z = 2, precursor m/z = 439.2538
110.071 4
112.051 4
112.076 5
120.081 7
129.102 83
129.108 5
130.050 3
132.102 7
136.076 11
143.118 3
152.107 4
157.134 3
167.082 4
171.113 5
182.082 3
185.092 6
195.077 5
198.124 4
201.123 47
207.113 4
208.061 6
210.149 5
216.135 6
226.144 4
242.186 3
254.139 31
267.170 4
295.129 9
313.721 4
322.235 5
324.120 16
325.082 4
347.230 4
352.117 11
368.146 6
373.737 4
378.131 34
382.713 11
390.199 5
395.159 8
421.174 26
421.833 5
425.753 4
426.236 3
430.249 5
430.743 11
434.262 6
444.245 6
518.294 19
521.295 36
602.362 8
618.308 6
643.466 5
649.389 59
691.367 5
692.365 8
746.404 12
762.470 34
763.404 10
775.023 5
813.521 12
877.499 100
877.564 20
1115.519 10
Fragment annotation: 132.102 [y1 +L], 347.230 [y3 +SK], 434.262 [y4 +S], 521.295 [y5 +S], 649.389 [y6 +K], 762.470 [y7 +L], 444.245 [b4], 618.308 [b6 +SS], 746.404 [b7 +K], 242.186 [y2-H2O], 426.236 [b4-H2O], 201.123 [a2], 430.249 [prec-H2O 2+], 430.743 [prec-NH3 2+], 877.499 [prec], 390.199 [KSSS internal]
Putative peptide: DLKSSSKL (very high)
Mods: none; Mass error: +1.6 ppm; Cleavages seen: 7 of 7; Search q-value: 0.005; Order taken from the database: none

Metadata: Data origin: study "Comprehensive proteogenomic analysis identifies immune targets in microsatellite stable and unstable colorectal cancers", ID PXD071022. The sample originates from Homo sapiens. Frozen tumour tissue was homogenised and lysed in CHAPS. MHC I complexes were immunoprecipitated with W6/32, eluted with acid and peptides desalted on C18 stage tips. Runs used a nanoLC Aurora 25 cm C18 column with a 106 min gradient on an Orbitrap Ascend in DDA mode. Sample conditions: material: primary tumor tissue (colon); clinical group: colorectal signet ring cell carcinoma; extract: HLA class I peptides (W6/32 immunoprecipitation). A protease was not used on the sample before the peptides were measured. The mass spectrometer was Orbitrap Ascend.